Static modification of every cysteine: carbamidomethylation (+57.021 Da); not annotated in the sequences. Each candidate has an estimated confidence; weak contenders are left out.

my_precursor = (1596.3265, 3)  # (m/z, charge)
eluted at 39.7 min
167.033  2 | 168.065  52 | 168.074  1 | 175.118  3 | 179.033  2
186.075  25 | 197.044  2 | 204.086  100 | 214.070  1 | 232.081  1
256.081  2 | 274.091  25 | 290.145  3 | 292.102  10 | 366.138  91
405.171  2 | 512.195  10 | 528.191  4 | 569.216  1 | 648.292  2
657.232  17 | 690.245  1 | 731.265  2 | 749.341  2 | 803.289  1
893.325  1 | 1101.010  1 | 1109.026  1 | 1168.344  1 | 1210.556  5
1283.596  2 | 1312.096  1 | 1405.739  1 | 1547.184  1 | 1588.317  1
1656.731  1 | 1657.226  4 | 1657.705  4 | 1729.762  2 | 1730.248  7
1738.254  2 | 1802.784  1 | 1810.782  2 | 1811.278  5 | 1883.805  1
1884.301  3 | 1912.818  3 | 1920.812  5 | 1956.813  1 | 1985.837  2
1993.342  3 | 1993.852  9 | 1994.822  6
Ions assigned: 168.065 oxonium HexNAc-2H2O, 175.118 y1, 186.075 oxonium HexNAc-H2O, 204.086 oxonium HexNAc, 274.091 oxonium NeuAc-H2O, 290.145 y2, 292.102 oxonium NeuAc, 366.138 oxonium HexHexNAc, 405.171 y3, 528.191 oxonium Hex2HexNAc, 648.292 y6, 657.232 oxonium HexHexNAcNeuAc, 749.341 y7, 1109.026 Y0(2+), 1210.556 Y1(2+), 1312.096 Y2(2+)
Proposed peptide: SLGSGGSVSQLFSNFTGSVDDR with an N-glycan of about 2570 Da, composition not settled [probable, 90%]
Precursor neutral mass: 4785.958 Da

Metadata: Tissue samples come in paired C and N pieces from nine donors (G2–G10), possibly cancer and adjacent normal tissue. Plasma and RB samples were processed in triplicate with additional pretreatment variants (SMSC, RPR). The peptides result from digestion with trypsin. Spectra were acquired by HCD fragmentation.